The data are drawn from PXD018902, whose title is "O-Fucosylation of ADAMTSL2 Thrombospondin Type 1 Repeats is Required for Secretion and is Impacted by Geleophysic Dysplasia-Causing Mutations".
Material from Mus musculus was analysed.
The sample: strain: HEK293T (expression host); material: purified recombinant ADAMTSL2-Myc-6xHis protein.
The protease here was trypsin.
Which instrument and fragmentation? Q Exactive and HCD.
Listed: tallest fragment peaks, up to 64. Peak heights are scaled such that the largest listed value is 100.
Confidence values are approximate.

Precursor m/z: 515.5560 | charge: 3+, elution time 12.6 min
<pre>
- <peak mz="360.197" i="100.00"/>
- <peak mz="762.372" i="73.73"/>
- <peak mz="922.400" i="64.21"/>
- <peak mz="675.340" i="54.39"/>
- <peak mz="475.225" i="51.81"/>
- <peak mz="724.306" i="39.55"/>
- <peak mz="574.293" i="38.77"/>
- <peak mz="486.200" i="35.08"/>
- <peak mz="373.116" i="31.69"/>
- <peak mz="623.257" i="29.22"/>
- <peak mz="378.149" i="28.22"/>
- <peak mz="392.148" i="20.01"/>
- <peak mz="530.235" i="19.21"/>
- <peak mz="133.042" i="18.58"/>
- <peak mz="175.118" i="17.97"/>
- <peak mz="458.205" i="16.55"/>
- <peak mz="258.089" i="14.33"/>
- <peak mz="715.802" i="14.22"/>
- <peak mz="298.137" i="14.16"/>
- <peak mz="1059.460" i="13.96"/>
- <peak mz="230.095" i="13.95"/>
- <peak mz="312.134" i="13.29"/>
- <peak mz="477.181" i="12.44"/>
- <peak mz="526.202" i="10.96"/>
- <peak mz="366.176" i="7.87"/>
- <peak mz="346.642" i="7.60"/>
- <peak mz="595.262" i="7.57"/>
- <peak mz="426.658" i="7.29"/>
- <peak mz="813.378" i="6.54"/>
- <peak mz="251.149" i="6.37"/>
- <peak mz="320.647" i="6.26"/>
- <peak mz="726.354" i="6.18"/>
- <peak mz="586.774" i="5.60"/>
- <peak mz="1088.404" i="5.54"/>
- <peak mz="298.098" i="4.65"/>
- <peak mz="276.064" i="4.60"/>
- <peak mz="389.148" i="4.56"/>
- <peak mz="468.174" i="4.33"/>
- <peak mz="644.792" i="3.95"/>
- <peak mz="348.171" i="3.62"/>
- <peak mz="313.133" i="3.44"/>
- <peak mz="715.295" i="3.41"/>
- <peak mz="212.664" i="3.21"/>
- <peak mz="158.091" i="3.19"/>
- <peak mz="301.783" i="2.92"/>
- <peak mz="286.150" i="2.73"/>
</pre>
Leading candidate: PC(cam)DLHC(cam)STVDGQR (0.99)
Molecular formula: C60H97N21O23S2
Calculated mass: 1543.6508 Da
Mass error: -3.0 ppm
Bonds covered: 11 of 12
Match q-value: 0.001
Source protein: ADAMTS-like protein 2 (Adamtsl2, Q7TSK7)
Protein positions: 147-159
Protein's organism: Mus musculus
Neutral mass: 1543.646 Da
Order not fixed by the main ion series: G11-Q12
Identified fragments: 133.042 -> immonium C(cam) | 158.091 -> y1-NH3 | 175.118 -> y1 | 230.095 -> a2 | 251.149 -> internal LH | 258.089 -> b2 | 276.064 -> internal C(cam)D | 286.150 -> y2-NH3 | 298.098 -> internal HC(cam) | 312.134 -> b5^2 | 360.197 -> y3 | 366.176 -> internal DLH | 373.116 -> b3 | 389.148 -> internal C(cam)DL | 392.148 -> b6^2 | 426.658 -> b7-H2O^2 | 458.205 -> a4 | 475.225 -> y4 | 477.181 -> b8-H2O^2 | 486.200 -> b4 | 526.202 -> internal C(cam)DLH | 530.235 -> y9^2 | 574.293 -> y5 | 586.774 -> y10^2 | 595.262 -> a5 | 623.257 -> b5 | 675.340 -> y6 | 715.295 -> y12-H2O^2 | 724.306 -> y12^2 | 762.372 -> y7 | 922.400 -> y8 | 1059.460 -> y9